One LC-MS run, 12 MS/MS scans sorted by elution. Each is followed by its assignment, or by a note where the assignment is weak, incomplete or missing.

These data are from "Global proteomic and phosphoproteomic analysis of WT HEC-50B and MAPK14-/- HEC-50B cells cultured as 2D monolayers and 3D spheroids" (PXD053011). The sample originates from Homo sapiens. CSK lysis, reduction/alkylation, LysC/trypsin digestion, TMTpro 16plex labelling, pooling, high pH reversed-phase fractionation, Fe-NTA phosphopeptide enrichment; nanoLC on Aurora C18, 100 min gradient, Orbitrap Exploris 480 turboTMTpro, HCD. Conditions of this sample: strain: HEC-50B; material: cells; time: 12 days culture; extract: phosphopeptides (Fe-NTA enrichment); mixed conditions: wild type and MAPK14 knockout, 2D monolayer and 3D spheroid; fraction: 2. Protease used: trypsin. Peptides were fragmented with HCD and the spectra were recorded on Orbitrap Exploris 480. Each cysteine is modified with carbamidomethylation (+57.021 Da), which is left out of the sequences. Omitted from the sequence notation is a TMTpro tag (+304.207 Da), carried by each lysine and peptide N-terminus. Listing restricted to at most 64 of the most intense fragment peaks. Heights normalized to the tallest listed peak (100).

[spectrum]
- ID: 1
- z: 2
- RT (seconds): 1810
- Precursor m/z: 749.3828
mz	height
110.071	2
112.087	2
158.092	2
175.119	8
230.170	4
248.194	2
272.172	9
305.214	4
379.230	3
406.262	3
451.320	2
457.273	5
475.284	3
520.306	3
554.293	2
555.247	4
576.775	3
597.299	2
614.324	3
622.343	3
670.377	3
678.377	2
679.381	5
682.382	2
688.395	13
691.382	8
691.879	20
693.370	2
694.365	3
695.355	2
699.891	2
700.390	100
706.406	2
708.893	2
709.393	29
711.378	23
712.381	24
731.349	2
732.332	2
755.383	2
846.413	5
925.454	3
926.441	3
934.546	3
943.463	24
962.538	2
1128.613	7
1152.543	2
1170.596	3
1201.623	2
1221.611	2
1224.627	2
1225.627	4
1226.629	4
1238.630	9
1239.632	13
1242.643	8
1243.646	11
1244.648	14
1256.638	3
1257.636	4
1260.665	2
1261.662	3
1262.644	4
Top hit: GGTVS[+79.9663]PPPGTSR selected as M+1, 0.65
Explained peaks: y1 at 175.119; y6 at 614.324; y7 at 711.378; b3 at 520.306; y1-NH3 at 158.092; y6-NH3 at 597.299; y7-H2O at 693.370; y7-NH3 at 694.365; b5-H3PO4 at 688.395; parent-H3PO4^2 at 699.891; imm(R-NH3) at 112.087; whole tag at 305.214; parent-H3PO4^2+i at 700.390; y7+i at 712.381

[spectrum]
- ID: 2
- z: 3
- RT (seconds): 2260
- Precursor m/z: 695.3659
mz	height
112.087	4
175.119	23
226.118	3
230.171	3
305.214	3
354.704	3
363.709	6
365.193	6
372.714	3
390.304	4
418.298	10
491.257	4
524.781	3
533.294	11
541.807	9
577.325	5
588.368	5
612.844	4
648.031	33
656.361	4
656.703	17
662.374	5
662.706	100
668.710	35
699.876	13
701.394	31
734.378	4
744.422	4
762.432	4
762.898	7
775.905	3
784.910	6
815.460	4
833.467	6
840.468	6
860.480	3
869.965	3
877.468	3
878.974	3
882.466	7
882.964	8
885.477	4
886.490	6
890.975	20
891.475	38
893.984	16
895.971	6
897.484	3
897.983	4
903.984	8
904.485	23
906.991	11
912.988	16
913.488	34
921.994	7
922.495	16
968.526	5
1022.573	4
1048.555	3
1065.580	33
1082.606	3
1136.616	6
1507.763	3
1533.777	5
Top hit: LTS[+79.9663]SSAAPQRPISTQR, 0.90 / LT[+79.9663]SSSAAPQRPISTQR, 0.05
Too few site-determining ions to place the modification firmly.
Explained peaks, taking the likeliest candidate: y1 at 175.119; y4 at 491.257; y6 at 701.394; y9 at 1082.606; y9^2 at 541.807; y10^2 at 577.325; y11^2 at 612.844; y12^2 at 656.361; y13^2 at 699.876; b1 at 418.298; y7-NH3 at 840.468; y8-NH3 at 968.526; y9-NH3 at 1065.580; y9-NH3^2 at 533.294; y10-NH3 at 1136.616; y15-H3PO4^2 at 784.910; b3-H3PO4 at 588.368; b5-H3PO4 at 762.432; b6-H3PO4 at 833.467; a1 at 390.304; parent-H3PO4^3 at 662.706; internal PQ at 226.118; imm(R-NH3) at 112.087; whole tag at 305.214

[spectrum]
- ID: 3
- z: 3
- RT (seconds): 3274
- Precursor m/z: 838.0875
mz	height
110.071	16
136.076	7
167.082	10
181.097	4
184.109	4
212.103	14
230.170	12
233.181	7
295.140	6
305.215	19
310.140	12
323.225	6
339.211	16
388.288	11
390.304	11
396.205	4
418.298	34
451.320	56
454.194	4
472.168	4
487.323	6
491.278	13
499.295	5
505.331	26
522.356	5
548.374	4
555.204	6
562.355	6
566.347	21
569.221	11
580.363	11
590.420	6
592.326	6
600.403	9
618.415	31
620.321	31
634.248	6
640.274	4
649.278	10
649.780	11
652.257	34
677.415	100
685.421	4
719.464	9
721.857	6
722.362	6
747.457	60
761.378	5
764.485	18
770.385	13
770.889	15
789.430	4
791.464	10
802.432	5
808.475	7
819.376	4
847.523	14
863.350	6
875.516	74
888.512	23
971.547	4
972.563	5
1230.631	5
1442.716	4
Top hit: ISLEQPPN[+0.9840]GSDT[+79.9663]PNPEK, 0.90
Explained peaks: y1 at 451.320; y2 at 580.363; y3 at 677.415; y3^2 at 339.211; y4 at 791.464; y5 at 888.512; y12^2 at 819.376; b1 at 418.298; b2 at 505.331; b3 at 618.415; b4 at 747.457; b5 at 875.516; b6 at 972.563; y2-H2O at 562.355; y6-H3PO4 at 971.547; y9-H3PO4 at 1230.631; y11-H3PO4 at 1442.716; y11-H3PO4^2 at 721.857; y12-H3PO4^2 at 770.385; b2-H2O at 487.323; b3-H2O at 600.403; a1 at 390.304; a3 at 590.420; a4 at 719.464; a5 at 847.523; internal PN-CO at 184.109; internal PN at 212.103; internal PPN[+0.9840] at 310.140; internal PPN[+0.9840]GS at 454.194; internal PN[+0.9840]GSD at 472.168; internal PPN[+0.9840]GSD at 569.221; whole tag at 305.215; y11-H3PO4^2+i at 722.362; y12-H3PO4^2+i at 770.889

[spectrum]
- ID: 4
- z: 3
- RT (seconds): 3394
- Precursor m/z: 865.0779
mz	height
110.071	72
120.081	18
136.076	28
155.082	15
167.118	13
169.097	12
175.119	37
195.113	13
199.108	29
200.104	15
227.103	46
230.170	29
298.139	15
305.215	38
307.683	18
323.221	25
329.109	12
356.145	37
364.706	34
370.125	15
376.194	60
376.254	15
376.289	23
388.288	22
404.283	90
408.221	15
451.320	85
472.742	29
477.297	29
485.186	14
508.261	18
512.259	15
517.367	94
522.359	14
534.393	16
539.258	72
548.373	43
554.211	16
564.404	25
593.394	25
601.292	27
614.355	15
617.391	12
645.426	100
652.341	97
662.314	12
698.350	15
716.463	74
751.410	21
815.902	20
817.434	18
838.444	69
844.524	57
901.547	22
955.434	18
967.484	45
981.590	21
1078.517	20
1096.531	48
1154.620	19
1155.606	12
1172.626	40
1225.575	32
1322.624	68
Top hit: VLQAQGS[+79.9663]SDPEEESVLYSNR selected as M+1, 0.50 / VLQAQGSS[+79.9663]DPEEESVLYSNR selected as M+1, 0.45
Too few site-determining ions to place the modification firmly.
Explained peaks, taking the likeliest candidate: y1 at 175.119; y3 at 376.194; y4 at 539.258; y5 at 652.341; y6 at 751.410; y7 at 838.444; y8 at 967.484; y9 at 1096.531; y10 at 1225.575; y11 at 1322.624; b1 at 404.283; b2 at 517.367; b3 at 645.426; b4 at 716.463; b5 at 844.524; b6 at 901.547; y9-H2O at 1078.517; b9-H3PO4 at 1172.626; a1 at 376.289; internal PE-CO at 199.108; internal QA at 200.104; internal PE at 227.103; internal PEE at 356.145; internal PEEE at 485.186; imm(Y) at 136.076; whole tag at 305.215

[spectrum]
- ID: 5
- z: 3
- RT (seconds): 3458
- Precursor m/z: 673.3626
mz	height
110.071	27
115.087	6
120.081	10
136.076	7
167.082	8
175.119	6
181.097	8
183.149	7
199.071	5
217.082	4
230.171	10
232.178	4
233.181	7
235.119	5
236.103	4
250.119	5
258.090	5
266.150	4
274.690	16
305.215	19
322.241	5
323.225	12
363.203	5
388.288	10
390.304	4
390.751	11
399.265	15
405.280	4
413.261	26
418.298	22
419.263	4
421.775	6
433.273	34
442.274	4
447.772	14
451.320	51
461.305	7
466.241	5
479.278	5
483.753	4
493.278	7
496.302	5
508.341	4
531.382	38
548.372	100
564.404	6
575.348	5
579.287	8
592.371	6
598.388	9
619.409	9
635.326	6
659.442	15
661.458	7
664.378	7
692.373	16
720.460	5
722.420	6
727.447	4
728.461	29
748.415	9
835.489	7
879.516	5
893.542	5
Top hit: LLQS[+79.9663]PCVDTAPK selected as M+1, 0.99
Explained peaks: y1 at 451.320; y2 at 548.372; y2^2 at 274.690; y3 at 619.409; y4 at 720.460; y5 at 835.489; b1 at 418.298; b2 at 531.382; b3 at 659.442; b4-H3PO4 at 728.461; a1 at 390.304; internal DT-H2O at 199.071; internal DT at 217.082; internal PC at 258.090; whole tag at 305.215

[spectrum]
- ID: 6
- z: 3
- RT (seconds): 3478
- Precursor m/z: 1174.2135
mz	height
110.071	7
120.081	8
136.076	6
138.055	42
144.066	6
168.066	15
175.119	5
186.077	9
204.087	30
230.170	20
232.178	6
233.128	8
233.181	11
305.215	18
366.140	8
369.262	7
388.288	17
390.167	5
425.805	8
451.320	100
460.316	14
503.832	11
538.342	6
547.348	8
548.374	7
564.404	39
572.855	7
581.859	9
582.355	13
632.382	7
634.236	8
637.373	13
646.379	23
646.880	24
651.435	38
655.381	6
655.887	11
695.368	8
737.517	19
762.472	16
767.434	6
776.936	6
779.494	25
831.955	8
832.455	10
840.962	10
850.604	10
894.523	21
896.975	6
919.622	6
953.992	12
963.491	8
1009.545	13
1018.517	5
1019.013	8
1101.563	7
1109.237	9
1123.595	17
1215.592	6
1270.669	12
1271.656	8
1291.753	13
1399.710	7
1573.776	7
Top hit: KLS[+79.9663]SSS[+79.9663]EPYEEDEFNDDQSIK selected as M+1, 0.70 / KLS[+79.9663]SSSEPY[+79.9663]EEDEFNDDQSIK selected as M+1, 0.20
Too few site-determining ions to place the modification firmly.
Explained peaks, taking the likeliest candidate: y1 at 451.320; y2 at 564.404; y3 at 651.435; y4 at 779.494; y5 at 894.523; y6 at 1009.545; y7 at 1123.595; y8 at 1270.669; y9 at 1399.710; b1 at 737.517; b1^2 at 369.262; b2 at 850.604; b2^2 at 425.805; y4-NH3 at 762.472; b3-H3PO4 at 919.622; b3-H3PO4^2 at 460.316; b4-H3PO4^2 at 503.832; b5-H3PO4^2 at 547.348; b7-H3PO4^2 at 695.368; internal EPY at 390.167; internal PYEED at 634.236; imm(F) at 120.081; imm(Y) at 136.076; whole tag at 305.215

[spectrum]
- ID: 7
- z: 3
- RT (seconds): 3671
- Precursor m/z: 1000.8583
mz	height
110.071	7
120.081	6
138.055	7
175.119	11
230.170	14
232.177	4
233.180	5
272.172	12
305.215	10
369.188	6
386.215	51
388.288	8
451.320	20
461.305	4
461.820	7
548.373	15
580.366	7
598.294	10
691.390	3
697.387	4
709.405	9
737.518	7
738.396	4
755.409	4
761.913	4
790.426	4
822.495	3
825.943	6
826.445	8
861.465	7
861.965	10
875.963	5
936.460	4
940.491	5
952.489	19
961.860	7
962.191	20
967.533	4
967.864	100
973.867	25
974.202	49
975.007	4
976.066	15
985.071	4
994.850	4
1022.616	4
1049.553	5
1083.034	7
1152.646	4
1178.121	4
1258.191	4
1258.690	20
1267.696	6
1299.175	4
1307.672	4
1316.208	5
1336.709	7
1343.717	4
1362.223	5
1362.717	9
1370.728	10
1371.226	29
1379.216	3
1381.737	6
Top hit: KS[+79.9663]ESEVEEAAAIIAQRPDNPR selected as M+2, 0.45 / KSES[+79.9663]EVEEAAAIIAQRPDNPR selected as M+2, 0.40
Too few site-determining ions to place the modification firmly.
Explained peaks, taking the likeliest candidate: y1 at 175.119; y2 at 272.172; y3 at 386.215; y5 at 598.294; b1 at 737.518; y3-NH3 at 369.188; y8-NH3 at 936.460; y9-NH3 at 1049.553; b4-H3PO4 at 1022.616; b9-H3PO4^2 at 790.426; b11-H3PO4^2 at 861.465; b18-H3PO4^2 at 1258.191; parent-H3PO4^3 at 967.533; whole tag at 305.215; b11-H3PO4^2+i at 861.965; parent-H3PO4^3+i at 967.864; b18-H3PO4^2+i at 1258.690

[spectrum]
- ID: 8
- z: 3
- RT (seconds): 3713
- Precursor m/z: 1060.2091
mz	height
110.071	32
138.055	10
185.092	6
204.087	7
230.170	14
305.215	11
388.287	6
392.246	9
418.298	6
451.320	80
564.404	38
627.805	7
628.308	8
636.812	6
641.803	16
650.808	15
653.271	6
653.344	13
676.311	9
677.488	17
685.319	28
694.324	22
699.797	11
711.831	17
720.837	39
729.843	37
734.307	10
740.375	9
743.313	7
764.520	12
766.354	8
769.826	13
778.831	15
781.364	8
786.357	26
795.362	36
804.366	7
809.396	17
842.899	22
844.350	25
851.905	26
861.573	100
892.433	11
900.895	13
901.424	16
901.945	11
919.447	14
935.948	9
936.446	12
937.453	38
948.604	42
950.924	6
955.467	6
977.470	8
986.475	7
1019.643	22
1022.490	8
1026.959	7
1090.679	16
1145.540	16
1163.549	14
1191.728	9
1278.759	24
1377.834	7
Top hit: SSSSSS[+79.9663]QPEHSAMLVSTAASPSLIK selected as M+1, 0.95
Explained peaks: y1 at 451.320; y2 at 564.404; y3 at 677.488; y4 at 764.520; y5 at 861.573; y6 at 948.604; y7 at 1019.643; y8 at 1090.679; y9 at 1191.728; y10 at 1278.759; y11 at 1377.834; b1 at 392.246; b4 at 653.344; b5 at 740.375; b10^2 at 699.797; b11^2 at 743.313; b12^2 at 778.831; b13^2 at 844.350; b14^2 at 900.895; b6-H3PO4 at 809.396; b7-H3PO4 at 937.453; b9-H3PO4 at 1163.549; b10-H3PO4^2 at 650.808; b11-H3PO4^2 at 694.324; b11-H2O^2 at 734.307; b12-H3PO4^2 at 729.843; b12-H2O^2 at 769.826; b13-H3PO4^2 at 795.362; b14-H3PO4^2 at 851.905; internal SP at 185.092; internal PEHSAM at 653.271; imm(H) at 110.071; whole tag at 305.215

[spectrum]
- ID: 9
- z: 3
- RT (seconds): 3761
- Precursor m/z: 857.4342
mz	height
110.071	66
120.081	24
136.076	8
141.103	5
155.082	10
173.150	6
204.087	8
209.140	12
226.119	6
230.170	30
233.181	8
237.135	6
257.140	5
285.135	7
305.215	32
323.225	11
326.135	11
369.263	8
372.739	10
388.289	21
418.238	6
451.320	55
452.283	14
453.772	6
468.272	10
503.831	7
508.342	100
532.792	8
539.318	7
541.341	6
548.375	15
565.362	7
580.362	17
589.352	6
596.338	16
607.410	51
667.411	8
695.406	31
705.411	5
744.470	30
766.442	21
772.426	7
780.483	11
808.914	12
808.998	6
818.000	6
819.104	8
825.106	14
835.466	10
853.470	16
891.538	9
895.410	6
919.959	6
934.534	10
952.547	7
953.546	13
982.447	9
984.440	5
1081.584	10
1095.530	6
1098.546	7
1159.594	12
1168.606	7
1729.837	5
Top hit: FSGVASVESS[+79.9663]SGEAFHVGK, 0.40 / FSGVASVESSS[+79.9663]GEAFHVGK, 0.35 / FSGVASVES[+79.9663]SSGEAFHVGK, 0.20
Too few site-determining ions to place the modification firmly.
Explained peaks, taking the likeliest candidate: y1 at 451.320; y2 at 508.342; y3 at 607.410; y4 at 744.470; y4^2 at 372.739; y5 at 891.538; b1 at 452.283; b2 at 539.318; b3 at 596.338; b4 at 695.406; b5 at 766.442; b6 at 853.470; b7 at 952.547; b8 at 1081.584; b16^2 at 982.447; b6-H2O at 835.466; b7-H2O at 934.534; a4 at 667.411; internal HV-CO at 209.140; internal HV at 237.135; internal FH-CO at 257.140; internal FH at 285.135; imm(H) at 110.071; imm(F) at 120.081; whole tag at 305.215

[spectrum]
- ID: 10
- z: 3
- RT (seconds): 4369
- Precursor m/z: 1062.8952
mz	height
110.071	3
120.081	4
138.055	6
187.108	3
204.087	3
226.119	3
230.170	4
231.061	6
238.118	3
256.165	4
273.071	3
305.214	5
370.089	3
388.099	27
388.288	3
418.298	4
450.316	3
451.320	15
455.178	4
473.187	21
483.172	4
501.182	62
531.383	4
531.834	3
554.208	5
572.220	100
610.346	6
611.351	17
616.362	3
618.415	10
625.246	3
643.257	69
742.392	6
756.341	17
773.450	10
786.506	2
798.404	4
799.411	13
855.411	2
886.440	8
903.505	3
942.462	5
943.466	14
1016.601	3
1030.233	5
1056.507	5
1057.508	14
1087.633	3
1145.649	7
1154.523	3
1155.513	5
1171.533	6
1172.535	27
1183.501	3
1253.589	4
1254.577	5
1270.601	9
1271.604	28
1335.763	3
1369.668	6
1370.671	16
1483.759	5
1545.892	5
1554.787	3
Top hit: S[+79.9663]LELSSLAGPGEDPLSADSLGKPTR selected as M+1, 0.40 / SLELS[+79.9663]SLAGPGEDPLSADSLGKPTR selected as M+1, 0.30 / SLELSS[+79.9663]LAGPGEDPLSADSLGKPTR selected as M+1, 0.15
Too few site-determining ions to place the modification firmly.
Explained peaks, taking the likeliest candidate: y7^2 at 531.834; y10 at 1335.763; y12 at 1545.892; y12^2 at 773.450; b3-H3PO4 at 616.362; b6-H3PO4 at 903.505; b7-H3PO4 at 1016.601; b8-H3PO4 at 1087.633; whole tag at 305.214

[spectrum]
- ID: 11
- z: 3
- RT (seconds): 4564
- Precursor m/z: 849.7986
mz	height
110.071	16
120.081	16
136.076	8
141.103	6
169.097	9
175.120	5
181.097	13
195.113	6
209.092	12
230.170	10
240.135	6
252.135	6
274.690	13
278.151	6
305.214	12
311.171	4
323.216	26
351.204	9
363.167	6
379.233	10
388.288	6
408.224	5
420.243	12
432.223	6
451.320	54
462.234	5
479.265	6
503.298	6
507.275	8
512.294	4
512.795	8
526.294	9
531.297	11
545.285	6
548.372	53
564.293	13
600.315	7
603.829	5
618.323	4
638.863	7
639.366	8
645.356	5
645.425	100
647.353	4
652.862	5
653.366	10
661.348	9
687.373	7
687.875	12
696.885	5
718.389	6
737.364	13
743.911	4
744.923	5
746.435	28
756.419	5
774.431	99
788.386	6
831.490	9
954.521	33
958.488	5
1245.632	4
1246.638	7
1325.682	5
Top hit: DSGPLPT[+79.9663]PPGVSLLGEPPK selected as M+1, 0.98
Explained peaks: y1 at 451.320; y2 at 548.372; y2^2 at 274.690; y3 at 645.425; y3^2 at 323.216; y5 at 831.490; b1 at 420.243; b2 at 507.275; b3 at 564.293; b4 at 661.348; b5 at 774.431; b5-H2O at 756.419; b7-H3PO4 at 954.521; a5 at 746.435; internal PP at 195.113; internal PPG at 252.135; internal PPGV at 351.204; whole tag at 305.214

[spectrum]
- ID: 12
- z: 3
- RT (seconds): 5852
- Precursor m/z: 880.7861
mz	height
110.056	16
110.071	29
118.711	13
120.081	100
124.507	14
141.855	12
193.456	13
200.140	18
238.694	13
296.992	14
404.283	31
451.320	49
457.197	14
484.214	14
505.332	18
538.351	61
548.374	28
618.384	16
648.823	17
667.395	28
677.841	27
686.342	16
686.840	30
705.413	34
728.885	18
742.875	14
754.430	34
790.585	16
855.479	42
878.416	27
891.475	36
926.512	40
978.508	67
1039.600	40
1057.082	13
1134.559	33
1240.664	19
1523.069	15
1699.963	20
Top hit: VTAEADSSS[+79.9663]PTGILATSESK selected as M+1, 0.80 / VTAEADSS[+79.9663]SPTGILATSESK selected as M+1, 0.10 / VTAEADSSSPT[+79.9663]GILATSESK selected as M+1, 0.05
Too few site-determining ions to place the modification firmly.
Explained peaks, taking the likeliest candidate: y1 at 451.320; y2 at 538.351; y3 at 667.395; y4 at 754.430; y5 at 855.479; y6 at 926.512; y7 at 1039.600; b1 at 404.283; b2 at 505.332; b4 at 705.413; b6 at 891.475; b7 at 978.508; b9-H3PO4 at 1134.559; a3 at 548.374